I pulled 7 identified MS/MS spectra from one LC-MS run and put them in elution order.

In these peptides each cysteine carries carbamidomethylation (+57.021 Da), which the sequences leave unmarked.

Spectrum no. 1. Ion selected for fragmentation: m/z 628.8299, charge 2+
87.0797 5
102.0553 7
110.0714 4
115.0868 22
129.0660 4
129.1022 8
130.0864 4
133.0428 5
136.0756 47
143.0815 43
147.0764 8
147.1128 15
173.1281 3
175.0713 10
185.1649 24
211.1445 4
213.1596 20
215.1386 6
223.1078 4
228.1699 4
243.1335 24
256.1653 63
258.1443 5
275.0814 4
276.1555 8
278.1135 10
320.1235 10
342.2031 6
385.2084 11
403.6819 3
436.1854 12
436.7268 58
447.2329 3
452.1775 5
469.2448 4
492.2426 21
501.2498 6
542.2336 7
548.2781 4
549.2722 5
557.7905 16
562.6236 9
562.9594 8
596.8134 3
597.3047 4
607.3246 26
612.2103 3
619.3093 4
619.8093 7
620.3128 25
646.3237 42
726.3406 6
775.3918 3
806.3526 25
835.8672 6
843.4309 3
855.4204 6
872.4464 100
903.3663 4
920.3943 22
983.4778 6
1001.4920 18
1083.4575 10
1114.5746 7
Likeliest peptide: [Carbamyl]-VLEPENKQEK (99%)
Calculated mass: 1255.6408 Da
Precursor error: +3.5 ppm
Fragment matches:
87.0797 5 ?
102.0553 7 imm. E
110.0714 4 ?
115.0868 22 a1
129.0660 4 ?
129.1022 8 y1-18
130.0864 4 y1-17
133.0428 5 ?
136.0756 47 ?
143.0815 43 b1
147.0764 8 ?
147.1128 15 y1
173.1281 3 ?
175.0713 10 ?
185.1649 24 ?
211.1445 4 ?
213.1596 20 ?
215.1386 6 internal-LE-28
223.1078 4 ?
228.1699 4 a2
243.1335 24 internal-LE
256.1653 63 b2
258.1443 5 y2-18
275.0814 4 ?
276.1555 8 y2
278.1135 10 ?
320.1235 10 ?
342.2031 6 ?
385.2084 11 b3
403.6819 3 ?
436.1854 12 ?
436.7268 58 y7^2
447.2329 3 ?
452.1775 5 ?
469.2448 4 ?
492.2426 21 y8-18^2
501.2498 6 y8^2
542.2336 7 ?
548.2781 4 ?
549.2722 5 y9-17^2
557.7905 16 y9^2
562.6236 9 ?
562.9594 8 ?
596.8134 3 ?
597.3047 4 ?
607.3246 26 ?
612.2103 3 ?
619.3093 4 ?
619.8093 7 ?
620.3128 25 parent-17^2
646.3237 42 ?
726.3406 6 internal-PENKQE
775.3918 3 y6
806.3526 25 ?
835.8672 6 ?
843.4309 3 ?
855.4204 6 y7-17
872.4464 100 y7
903.3663 4 ?
920.3943 22 ?
983.4778 6 y8-18
1001.4920 18 y8
1083.4575 10 ?
1114.5746 7 y9

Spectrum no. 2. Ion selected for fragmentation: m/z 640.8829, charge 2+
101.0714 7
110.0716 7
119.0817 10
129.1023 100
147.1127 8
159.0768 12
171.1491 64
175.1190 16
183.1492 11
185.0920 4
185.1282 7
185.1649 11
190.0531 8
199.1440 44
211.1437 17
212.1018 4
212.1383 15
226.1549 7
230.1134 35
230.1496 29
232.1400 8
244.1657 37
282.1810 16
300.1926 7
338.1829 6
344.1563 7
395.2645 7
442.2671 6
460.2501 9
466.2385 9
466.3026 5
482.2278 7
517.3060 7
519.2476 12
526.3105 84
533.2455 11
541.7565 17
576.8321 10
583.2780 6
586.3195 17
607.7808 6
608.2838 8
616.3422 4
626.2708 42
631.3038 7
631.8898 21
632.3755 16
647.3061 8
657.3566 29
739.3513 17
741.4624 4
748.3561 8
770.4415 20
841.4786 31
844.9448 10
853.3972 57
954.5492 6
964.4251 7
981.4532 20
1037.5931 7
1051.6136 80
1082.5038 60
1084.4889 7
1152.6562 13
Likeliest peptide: KTPLALAGSPTPK (99%)
Calculated mass: 1279.7500 Da
Precursor error: +1.0 ppm
Fragment matches:
101.0714 7 ?
110.0716 7 ?
119.0817 10 ?
129.1023 100 y1-18
147.1127 8 y1
159.0768 12 ?
171.1491 64 ?
175.1190 16 ?
183.1492 11 ?
185.0920 4 ?
185.1282 7 ?
185.1649 11 ?
190.0531 8 ?
199.1440 44 ?
211.1437 17 ?
212.1018 4 ?
212.1383 15 b2-18
226.1549 7 y2-18
230.1134 35 ?
230.1496 29 b2
232.1400 8 ?
244.1657 37 y2
282.1810 16 internal-PLA
300.1926 7 ?
338.1829 6 ?
344.1563 7 ?
395.2645 7 internal-PLAL
442.2671 6 y4
460.2501 9 ?
466.2385 9 ?
466.3026 5 internal-PLALA
482.2278 7 ?
517.3060 7 y11-18^2
519.2476 12 ?
526.3105 84 y11^2
533.2455 11 ?
541.7565 17 ?
576.8321 10 y12^2
583.2780 6 ?
586.3195 17 y6
607.7808 6 ?
608.2838 8 ?
616.3422 4 ?
626.2708 42 ?
631.3038 7 ?
631.8898 21 ?
632.3755 16 ?
647.3061 8 ?
657.3566 29 y7
739.3513 17 ?
741.4624 4 ?
748.3561 8 ?
770.4415 20 y8
841.4786 31 y9
844.9448 10 ?
853.3972 57 ?
954.5492 6 ?
964.4251 7 ?
981.4532 20 ?
1037.5931 7 b11
1051.6136 80 y11
1082.5038 60 ?
1084.4889 7 ?
1152.6562 13 y12

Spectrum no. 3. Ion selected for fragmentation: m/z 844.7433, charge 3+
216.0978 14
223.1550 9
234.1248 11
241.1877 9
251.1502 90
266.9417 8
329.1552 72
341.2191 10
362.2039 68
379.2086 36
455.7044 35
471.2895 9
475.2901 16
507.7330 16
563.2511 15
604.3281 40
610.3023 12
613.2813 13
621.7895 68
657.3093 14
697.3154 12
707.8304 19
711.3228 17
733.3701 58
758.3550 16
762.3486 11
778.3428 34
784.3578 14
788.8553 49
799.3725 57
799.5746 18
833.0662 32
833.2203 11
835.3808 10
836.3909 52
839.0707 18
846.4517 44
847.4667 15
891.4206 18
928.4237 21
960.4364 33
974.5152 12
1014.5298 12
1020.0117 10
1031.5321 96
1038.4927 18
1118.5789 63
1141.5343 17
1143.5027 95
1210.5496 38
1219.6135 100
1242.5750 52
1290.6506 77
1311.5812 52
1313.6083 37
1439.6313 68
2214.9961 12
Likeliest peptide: [Carbamyl]-ERPPSSSSGSQVATSGQLEEINTK (99%)
Calculated mass: 2531.2100 Da
Precursor error: -0.7 ppm
Fragment matches:
216.0978 14 internal-SQ
223.1550 9 ?
234.1248 11 ?
241.1877 9 ?
251.1502 90 ?
266.9417 8 ?
329.1552 72 b2
341.2191 10 ?
362.2039 68 y3
379.2086 36 ?
455.7044 35 b9-18^2
471.2895 9 ?
475.2901 16 y4
507.7330 16 ?
563.2511 15 b11-18^2
604.3281 40 y5
610.3023 12 b5
613.2813 13 b12-17^2
621.7895 68 b12^2
657.3093 14 b13^2
697.3154 12 b6
707.8304 19 b14^2
711.3228 17 ?
733.3701 58 y6
758.3550 16 ?
762.3486 11 ?
778.3428 34 ?
784.3578 14 b7
788.8553 49 ?
799.3725 57 ?
799.5746 18 ?
833.0662 32 ?
833.2203 11 ?
835.3808 10 b17-17^2
836.3909 52 ?
839.0707 18 parent-17^3
846.4517 44 y7
847.4667 15 ?
891.4206 18 b18-18^2
928.4237 21 b9
960.4364 33 ?
974.5152 12 y8
1014.5298 12 y9-17
1020.0117 10 ?
1031.5321 96 y9
1038.4927 18 ?
1118.5789 63 y10
1141.5343 17 ?
1143.5027 95 b11
1210.5496 38 ?
1219.6135 100 y11
1242.5750 52 b12
1290.6506 77 y12
1311.5812 52 ?
1313.6083 37 b13
1439.6313 68 ?
2214.9961 12 ?

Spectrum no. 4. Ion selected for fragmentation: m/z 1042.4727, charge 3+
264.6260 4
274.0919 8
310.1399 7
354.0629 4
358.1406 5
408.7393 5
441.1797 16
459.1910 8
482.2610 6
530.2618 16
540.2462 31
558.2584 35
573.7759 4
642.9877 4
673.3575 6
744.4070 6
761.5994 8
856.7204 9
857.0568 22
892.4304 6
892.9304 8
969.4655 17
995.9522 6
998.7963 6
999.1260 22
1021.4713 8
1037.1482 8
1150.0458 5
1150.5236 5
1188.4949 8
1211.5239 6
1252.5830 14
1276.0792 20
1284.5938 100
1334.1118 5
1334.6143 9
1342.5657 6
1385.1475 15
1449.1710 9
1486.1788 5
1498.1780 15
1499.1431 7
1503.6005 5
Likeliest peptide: MPETVPQEEM[Oxidation]PGPPLNSESGEEAPTGRDK (90%)
Calculated mass: 3124.3965 Da
Precursor error: -0.1 ppm
Fragment matches:
264.6260 4 ?
274.0919 8 ?
310.1399 7 ?
354.0629 4 ?
358.1406 5 b3
408.7393 5 ?
441.1797 16 b4-18
459.1910 8 b4
482.2610 6 ?
530.2618 16 y10^2
540.2462 31 b5-18
558.2584 35 b5
573.7759 4 y11^2
642.9877 4 ?
673.3575 6 y6
744.4070 6 y7
761.5994 8 ?
856.7204 9 ?
857.0568 22 ?
892.4304 6 y17^2
892.9304 8 y17^2 13C
969.4655 17 y19^2
995.9522 6 ?
998.7963 6 y28^3
999.1260 22 ?
1021.4713 8 ?
1037.1482 8 ?
1150.0458 5 ?
1150.5236 5 ?
1188.4949 8 b10
1211.5239 6 ?
1252.5830 14 y24-64^2
1276.0792 20 y24-17^2
1284.5938 100 y24^2
1334.1118 5 y25^2
1334.6143 9 y25^2 13C
1342.5657 6 b12
1385.1475 15 ?
1449.1710 9 y27^2
1486.1788 5 ?
1498.1780 15 ?
1499.1431 7 ?
1503.6005 5 ?

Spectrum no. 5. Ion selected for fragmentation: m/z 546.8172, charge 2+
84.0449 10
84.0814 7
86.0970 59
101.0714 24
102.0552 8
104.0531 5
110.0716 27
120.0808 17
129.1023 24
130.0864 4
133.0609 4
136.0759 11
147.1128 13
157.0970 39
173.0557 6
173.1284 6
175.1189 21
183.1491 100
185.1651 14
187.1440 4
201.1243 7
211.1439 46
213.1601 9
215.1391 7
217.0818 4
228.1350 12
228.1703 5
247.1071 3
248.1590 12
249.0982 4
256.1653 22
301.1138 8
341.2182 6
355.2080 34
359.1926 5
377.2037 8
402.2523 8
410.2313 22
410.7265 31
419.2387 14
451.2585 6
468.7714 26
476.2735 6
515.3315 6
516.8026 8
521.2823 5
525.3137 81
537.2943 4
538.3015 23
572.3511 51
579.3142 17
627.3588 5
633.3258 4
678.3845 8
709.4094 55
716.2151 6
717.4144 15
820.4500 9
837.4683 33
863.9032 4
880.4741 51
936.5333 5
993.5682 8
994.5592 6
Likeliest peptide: [Carbamyl]-LVQHGLQVR (99%)
Calculated mass: 1091.6200 Da
Precursor error: -0.1 ppm
Fragment matches:
84.0449 10 imm. Q-17
84.0814 7 ?
86.0970 59 imm. L/I
101.0714 24 imm. Q
102.0552 8 ?
104.0531 5 ?
110.0716 27 imm. H
120.0808 17 ?
129.1023 24 a1
130.0864 4 ?
133.0609 4 ?
136.0759 11 ?
147.1128 13 ?
157.0970 39 b1
173.0557 6 ?
173.1284 6 ?
175.1189 21 y1
183.1491 100 ?
185.1651 14 ?
187.1440 4 ?
201.1243 7 ?
211.1439 46 ?
213.1601 9 ?
215.1391 7 ?
217.0818 4 ?
228.1350 12 internal-VQ
228.1703 5 a2
247.1071 3 ?
248.1590 12 ?
249.0982 4 ?
256.1653 22 b2
301.1138 8 ?
341.2182 6 internal-LQV
355.2080 34 y6^2
359.1926 5 ?
377.2037 8 ?
402.2523 8 ?
410.2313 22 b7^2
410.7265 31 y7-17^2
419.2387 14 y7^2
451.2585 6 ?
468.7714 26 y8^2
476.2735 6 ?
515.3315 6 y4
516.8026 8 ?
521.2823 5 b4
525.3137 81 ?
537.2943 4 ?
538.3015 23 parent-17^2
572.3511 51 y5
579.3142 17 ?
627.3588 5 ?
633.3258 4 ?
678.3845 8 ?
709.4094 55 y6
716.2151 6 ?
717.4144 15 ?
820.4500 9 ?
837.4683 33 y7
863.9032 4 ?
880.4741 51 ?
936.5333 5 y8
993.5682 8 ?
994.5592 6 ?

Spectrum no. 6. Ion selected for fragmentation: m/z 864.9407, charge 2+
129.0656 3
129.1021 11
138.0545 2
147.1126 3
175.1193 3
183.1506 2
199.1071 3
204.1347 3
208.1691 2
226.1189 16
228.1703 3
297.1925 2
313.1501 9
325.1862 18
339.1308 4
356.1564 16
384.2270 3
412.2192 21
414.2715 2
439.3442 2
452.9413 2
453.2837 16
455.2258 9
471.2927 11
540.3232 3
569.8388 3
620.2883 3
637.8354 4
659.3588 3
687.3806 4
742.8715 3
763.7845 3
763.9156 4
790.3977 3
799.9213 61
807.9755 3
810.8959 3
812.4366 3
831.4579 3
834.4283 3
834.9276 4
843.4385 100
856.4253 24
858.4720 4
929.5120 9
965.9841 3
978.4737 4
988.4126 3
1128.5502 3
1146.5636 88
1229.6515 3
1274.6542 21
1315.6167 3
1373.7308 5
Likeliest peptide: [Carbamyl]-SPQVKPASTMGMGPLGK (99%)
Calculated mass: 1727.8699 Da
Precursor error: -1.7 ppm
Fragment matches:
129.0656 3 ?
129.1021 11 y1-18
138.0545 2 ?
147.1126 3 y1
175.1193 3 ?
183.1506 2 ?
199.1071 3 ?
204.1347 3 y2
208.1691 2 ?
226.1189 16 internal-PQ
228.1703 3 internal-VK
297.1925 2 internal-KPA
313.1501 9 ?
325.1862 18 internal-PQV
339.1308 4 b3-17
356.1564 16 b3
384.2270 3 internal-KPAS
412.2192 21 ?
414.2715 2 y4
439.3442 2 ?
452.9413 2 ?
453.2837 16 internal-PQVK
455.2258 9 b4
471.2927 11 y5
540.3232 3 ?
569.8388 3 ?
620.2883 3 ?
637.8354 4 y13^2
659.3588 3 y7
687.3806 4 ?
742.8715 3 ?
763.7845 3 ?
763.9156 4 ?
790.3977 3 y8
799.9213 61 y16^2
807.9755 3 ?
810.8959 3 ?
812.4366 3 ?
831.4579 3 ?
834.4283 3 ?
834.9276 4 ?
843.4385 100 ?
856.4253 24 parent-17^2
858.4720 4 ?
929.5120 9 ?
965.9841 3 ?
978.4737 4 y10
988.4126 3 ?
1128.5502 3 y12-18
1146.5636 88 y12
1229.6515 3 ?
1274.6542 21 y13
1315.6167 3 b13
1373.7308 5 y14

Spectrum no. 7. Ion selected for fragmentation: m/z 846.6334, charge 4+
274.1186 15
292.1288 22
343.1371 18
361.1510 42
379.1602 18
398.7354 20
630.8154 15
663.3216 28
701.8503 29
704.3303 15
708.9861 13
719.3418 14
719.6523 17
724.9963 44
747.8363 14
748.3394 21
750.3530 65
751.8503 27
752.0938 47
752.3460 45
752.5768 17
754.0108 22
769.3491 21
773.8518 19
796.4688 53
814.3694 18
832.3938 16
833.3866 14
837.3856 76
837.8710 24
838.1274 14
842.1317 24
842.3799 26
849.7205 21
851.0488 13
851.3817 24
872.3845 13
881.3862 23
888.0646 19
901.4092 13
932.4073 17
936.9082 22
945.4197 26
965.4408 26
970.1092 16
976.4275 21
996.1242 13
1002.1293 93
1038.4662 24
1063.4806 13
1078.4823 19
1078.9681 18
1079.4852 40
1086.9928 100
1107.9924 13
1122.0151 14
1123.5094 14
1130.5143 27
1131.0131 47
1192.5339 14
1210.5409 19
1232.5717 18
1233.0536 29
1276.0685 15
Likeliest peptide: FGSSPLDQSGFSPSVQSHSHSFNQSSSSQWR as its M+1 isotope (90%)
Calculated mass: 3381.5035 Da
Fragment matches:
274.1186 15 b3-18
292.1288 22 b3
343.1371 18 ?
361.1510 42 b4-18
379.1602 18 b4
398.7354 20 ?
630.8154 15 ?
663.3216 28 y5
701.8503 29 ?
704.3303 15 b7
708.9861 13 ?
719.3418 14 ?
719.6523 17 b21^3
724.9963 44 y19^3
747.8363 14 ?
748.3394 21 ?
750.3530 65 y6
751.8503 27 ?
752.0938 47 ?
752.3460 45 ?
752.5768 17 ?
754.0108 22 y20^3
769.3491 21 y13^2
773.8518 19 ?
796.4688 53 ?
814.3694 18 b8-18
832.3938 16 b8
833.3866 14 ?
837.3856 76 y7
837.8710 24 y14^2
838.1274 14 ?
842.1317 24 parent-17^4
842.3799 26 parent-17^4 13C
849.7205 21 ?
851.0488 13 y23^3
851.3817 24 y23^3 13C
872.3845 13 y15-18^2
881.3862 23 y15^2
888.0646 19 ?
901.4092 13 b9-18
932.4073 17 ?
936.9082 22 y16-17^2
945.4197 26 y16^2
965.4408 26 y8
970.1092 16 ?
976.4275 21 b10
996.1242 13 ?
1002.1293 93 y27^3
1038.4662 24 y18^2
1063.4806 13 ?
1078.4823 19 y19-17^2
1078.9681 18 ?
1079.4852 40 y9
1086.9928 100 y19^2
1107.9924 13 ?
1122.0151 14 ?
1123.5094 14 b11
1130.5143 27 y20^2
1131.0131 47 y20^2 13C
1192.5339 14 b12-18
1210.5409 19 b12
1232.5717 18 ?
1233.0536 29 ?
1276.0685 15 y23^2

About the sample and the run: Sampled organism(s): Homo sapiens. Sample conditions: strain: U2OS; treatment: hydroxyurea; time: 2 h; extract: His10-SUMO-2 conjugate purification (denaturing). Enzyme: trypsin. Frag. method: HCD.